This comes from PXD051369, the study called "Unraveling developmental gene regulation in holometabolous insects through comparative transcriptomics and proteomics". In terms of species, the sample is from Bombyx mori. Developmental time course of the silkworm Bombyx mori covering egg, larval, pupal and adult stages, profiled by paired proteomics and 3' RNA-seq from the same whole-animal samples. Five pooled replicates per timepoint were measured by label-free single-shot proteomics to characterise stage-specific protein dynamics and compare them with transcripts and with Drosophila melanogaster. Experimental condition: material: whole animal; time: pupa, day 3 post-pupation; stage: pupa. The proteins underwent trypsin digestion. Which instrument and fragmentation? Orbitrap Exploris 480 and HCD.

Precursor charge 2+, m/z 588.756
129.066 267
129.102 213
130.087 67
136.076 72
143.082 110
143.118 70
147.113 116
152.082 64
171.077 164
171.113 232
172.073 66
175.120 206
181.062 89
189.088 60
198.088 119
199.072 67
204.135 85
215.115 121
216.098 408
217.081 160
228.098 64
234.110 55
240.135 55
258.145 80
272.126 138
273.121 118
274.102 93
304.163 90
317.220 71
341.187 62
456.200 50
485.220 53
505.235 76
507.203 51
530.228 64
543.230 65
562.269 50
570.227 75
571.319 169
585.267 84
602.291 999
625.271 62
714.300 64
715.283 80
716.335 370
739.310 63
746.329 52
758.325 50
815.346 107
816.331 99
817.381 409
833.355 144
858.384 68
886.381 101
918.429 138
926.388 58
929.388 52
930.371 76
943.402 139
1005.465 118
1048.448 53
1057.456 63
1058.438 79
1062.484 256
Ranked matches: {"GASQSGHGGFGNT": "near certain"}
PTMs: none; Formula: C47H69N17O19; Calculated monoisotopic mass: 1175.4956 Da; Explained intensity: 27%; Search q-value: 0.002; From protein: Calponin-homology (CH) domain-containing protein (101738621, A0A8R2AJ40); Taxon: Bombyx mori; Measured neutral mass: 1175.497 Da; Termini: one end was not made by the enzyme; Order not fixed by the main ion series: G1-A2, G6-H7
Assigned peaks:
b2 129.066
b3-H2O 198.088
b3 216.098
y2-NH3 217.081
y2 234.110
y3-H2O 273.121
y3-NH3 274.102
b7 625.271
b9 739.310
y8 746.329
y9-H2O 815.346
y9-NH3 816.331
y9 833.355
a10 858.384
b10 886.381
b11 943.402
y11 1048.448
b12 1057.456